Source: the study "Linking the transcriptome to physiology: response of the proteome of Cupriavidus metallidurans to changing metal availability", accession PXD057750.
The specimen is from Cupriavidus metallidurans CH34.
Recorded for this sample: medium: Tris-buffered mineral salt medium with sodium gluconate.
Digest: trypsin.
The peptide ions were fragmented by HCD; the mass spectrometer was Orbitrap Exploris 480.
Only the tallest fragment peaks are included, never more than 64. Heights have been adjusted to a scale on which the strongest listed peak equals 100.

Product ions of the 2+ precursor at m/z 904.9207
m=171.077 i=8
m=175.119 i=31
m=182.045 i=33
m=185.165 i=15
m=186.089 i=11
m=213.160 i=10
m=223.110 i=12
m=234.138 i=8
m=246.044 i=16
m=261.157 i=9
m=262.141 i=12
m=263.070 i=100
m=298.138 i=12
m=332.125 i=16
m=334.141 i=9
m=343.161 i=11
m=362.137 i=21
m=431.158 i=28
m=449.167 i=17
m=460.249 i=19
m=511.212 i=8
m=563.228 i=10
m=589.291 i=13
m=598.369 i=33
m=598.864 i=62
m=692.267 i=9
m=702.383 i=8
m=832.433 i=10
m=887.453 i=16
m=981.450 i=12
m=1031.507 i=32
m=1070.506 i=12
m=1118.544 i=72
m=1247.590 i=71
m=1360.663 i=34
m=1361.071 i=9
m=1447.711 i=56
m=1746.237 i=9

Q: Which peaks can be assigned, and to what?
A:
y1 +R 175.119
y4 +GLD 460.249
y5 +E 589.291
y6 +I 702.383
y8 +AN 887.453
y10 +GS 1031.507
y11 +S 1118.544
y12 +E 1247.590
y13 +I 1360.663
y14 +S 1447.711
b2 +DM[Oxidation] 263.070
b3 +V 362.137
b4 +S 449.167
b3-CH4SO 298.138
b4-H2O 431.158
a3 334.141
AN internal 186.089

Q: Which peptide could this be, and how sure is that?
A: DM[Oxidation]VSIESGSANIEGLDR
Estimated probability: 99%

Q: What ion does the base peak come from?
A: The annotation at m/z 263.070 is b2, which stands for the first 2 residues (DM), charge 1+.

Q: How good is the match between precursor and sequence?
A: The deviation from the calculated m/z of 904.9202 is +0.6 ppm.

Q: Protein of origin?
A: Glutamate carboxypeptidase, metallopeptidase (Rmet_4870, Q1LDP4), residues 47 to 63.